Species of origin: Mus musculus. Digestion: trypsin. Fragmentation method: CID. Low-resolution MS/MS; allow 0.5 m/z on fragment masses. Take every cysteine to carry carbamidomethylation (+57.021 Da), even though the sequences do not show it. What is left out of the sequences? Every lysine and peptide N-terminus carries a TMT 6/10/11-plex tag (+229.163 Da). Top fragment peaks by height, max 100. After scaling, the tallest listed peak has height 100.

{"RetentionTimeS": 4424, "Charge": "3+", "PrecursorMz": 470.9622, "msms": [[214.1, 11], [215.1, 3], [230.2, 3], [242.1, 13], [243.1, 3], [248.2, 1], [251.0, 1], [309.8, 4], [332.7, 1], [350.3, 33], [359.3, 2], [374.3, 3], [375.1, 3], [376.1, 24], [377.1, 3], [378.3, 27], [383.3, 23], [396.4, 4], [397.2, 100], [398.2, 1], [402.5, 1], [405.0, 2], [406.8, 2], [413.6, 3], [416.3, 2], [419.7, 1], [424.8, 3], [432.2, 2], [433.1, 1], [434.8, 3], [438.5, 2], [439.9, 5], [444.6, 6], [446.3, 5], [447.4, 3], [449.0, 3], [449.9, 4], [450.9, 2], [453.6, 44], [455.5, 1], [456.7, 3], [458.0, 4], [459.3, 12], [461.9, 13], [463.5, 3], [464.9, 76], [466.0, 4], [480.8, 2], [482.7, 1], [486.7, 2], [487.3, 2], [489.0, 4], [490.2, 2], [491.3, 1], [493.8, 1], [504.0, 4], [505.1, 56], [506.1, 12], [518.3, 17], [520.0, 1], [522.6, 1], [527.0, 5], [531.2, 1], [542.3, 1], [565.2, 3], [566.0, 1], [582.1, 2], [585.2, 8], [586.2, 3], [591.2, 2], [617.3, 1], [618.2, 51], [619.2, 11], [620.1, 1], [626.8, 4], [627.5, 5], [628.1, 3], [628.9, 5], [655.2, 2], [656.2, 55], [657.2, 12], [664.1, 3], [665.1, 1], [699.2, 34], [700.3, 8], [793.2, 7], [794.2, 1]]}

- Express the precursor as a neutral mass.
  1409.865 Da; that is (m/z − 1.00728) times 3.

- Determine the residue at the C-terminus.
  That is lysine (K).

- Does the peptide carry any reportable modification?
  The answer is no.

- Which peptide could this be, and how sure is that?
  ELLAHLEK
How sure: good

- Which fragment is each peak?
    397.2 b5^2
  464.9 parent-H2O^3
  505.1 y2
  656.2 b4
  618.2 y3
  453.6 b6^2
  378.3 y4^2
  376.1 y1
  518.3 b7^2
  506.1 y2 M+1
  657.2 b4 M+1
  619.2 y3 M+1
  585.2 b3
  793.2 b5
  413.6 y5^2
  377.1 y1 M+1
  586.2 b3 M+1
  794.2 b5 M+1